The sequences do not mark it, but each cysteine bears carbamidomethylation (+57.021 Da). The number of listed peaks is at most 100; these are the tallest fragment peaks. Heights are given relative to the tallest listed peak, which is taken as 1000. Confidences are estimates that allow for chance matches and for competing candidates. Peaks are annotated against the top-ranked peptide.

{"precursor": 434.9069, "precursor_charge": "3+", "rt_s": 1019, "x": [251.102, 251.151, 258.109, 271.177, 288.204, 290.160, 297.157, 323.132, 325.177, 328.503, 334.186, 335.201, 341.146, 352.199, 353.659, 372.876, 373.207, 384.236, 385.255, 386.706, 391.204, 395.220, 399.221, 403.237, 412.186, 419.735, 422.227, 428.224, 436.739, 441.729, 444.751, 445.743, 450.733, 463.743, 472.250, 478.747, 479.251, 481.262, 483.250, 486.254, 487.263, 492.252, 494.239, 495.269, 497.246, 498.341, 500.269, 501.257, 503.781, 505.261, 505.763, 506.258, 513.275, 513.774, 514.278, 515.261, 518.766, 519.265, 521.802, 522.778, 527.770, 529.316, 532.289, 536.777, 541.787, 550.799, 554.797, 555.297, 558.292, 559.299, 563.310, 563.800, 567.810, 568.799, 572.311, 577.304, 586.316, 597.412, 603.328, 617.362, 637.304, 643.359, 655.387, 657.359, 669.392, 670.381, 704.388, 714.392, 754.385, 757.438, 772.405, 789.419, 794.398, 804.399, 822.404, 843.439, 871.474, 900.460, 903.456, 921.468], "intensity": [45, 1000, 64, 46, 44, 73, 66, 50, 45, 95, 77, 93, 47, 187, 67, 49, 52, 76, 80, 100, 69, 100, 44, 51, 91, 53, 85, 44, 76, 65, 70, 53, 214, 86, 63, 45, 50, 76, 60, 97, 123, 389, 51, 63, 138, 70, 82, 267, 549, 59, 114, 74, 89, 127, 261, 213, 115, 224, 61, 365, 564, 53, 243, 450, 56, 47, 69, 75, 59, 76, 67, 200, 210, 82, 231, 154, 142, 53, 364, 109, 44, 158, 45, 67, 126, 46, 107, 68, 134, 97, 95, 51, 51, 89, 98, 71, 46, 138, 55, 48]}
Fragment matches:
b2 +HL 251.15
b3 +T 352.20
b4 +Y 515.26
b5 +K 643.36
b6 +E 772.41
b6++ 386.71
b7 +Q 900.46
b7++ 450.73
b8++ +T 501.26
b9++ +A 536.78
b10++ +V 586.32
b3-H2O 334.19
b4-H2O 497.25
b6-H2O 754.39
b7-H2O++ 441.73
b8-H2O++ 492.25
b9-H2O++ 527.77
b10-H2O++ 577.30
Peptide call: HLTYKEQTAVL
Posterior probability: 0.99
PTMs: none; Molecular formula: C59H95N15O18; Organism: Myxococcus xanthus; Specificity: one end was not made by the enzyme; Order taken from the database: H1-L2

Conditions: Species of origin: Myxococcus xanthus DK 1622. Experimental condition: strain: DK1622 background; material: cells. Enzymatic digestion was performed using trypsin. The spectra come from Orbitrap Exploris 480, and fragmentation was by HCD.